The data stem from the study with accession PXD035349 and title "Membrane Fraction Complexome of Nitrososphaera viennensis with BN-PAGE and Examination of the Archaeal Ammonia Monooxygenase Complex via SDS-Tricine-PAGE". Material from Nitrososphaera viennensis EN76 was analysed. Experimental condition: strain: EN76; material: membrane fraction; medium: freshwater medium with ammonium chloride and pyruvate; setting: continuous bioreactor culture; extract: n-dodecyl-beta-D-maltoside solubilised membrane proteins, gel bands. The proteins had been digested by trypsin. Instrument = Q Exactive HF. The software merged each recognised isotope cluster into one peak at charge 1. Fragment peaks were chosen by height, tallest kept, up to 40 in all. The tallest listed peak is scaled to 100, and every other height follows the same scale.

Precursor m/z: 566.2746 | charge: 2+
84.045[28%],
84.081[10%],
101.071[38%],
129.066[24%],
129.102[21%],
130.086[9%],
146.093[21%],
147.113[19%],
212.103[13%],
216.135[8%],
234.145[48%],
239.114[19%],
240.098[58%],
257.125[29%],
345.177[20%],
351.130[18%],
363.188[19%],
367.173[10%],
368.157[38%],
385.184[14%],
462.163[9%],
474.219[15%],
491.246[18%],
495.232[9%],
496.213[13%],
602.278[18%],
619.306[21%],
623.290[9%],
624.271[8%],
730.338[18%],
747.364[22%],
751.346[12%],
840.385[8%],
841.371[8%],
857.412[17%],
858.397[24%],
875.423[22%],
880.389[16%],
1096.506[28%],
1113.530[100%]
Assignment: QQQQQQESK
Match confidence: confident
Precursor mass error: +2.7 ppm | Protein: ABC uptake transporter, substrate-binding protein (NVIE_024150, A0A060HND3) | Location: 44-52 | Protein's organism: Nitrososphaera viennensis | Specificity: one end was not made by the enzyme
What each peak is:
147.113 → y1
234.145 → y2
363.188 → y3
491.246 → y4
619.306 → y5
747.364 → y6
875.423 → y7
257.125 → b2
385.184 → b3
129.102 → y1-18
130.086 → y1-17
216.135 → y2-18
345.177 → y3-18
474.219 → y4-17
602.278 → y5-17
730.338 → y6-17
857.412 → y7-18
858.397 → y7-17
239.114 → b2-18
240.098 → b2-17
367.173 → b3-18
368.157 → b3-17
495.232 → b4-18
496.213 → b4-17
623.290 → b5-18
624.271 → b5-17
751.346 → b6-18
880.389 → b7-18
101.071 → a1
84.045 → immonium E-18
84.081 → immonium K-17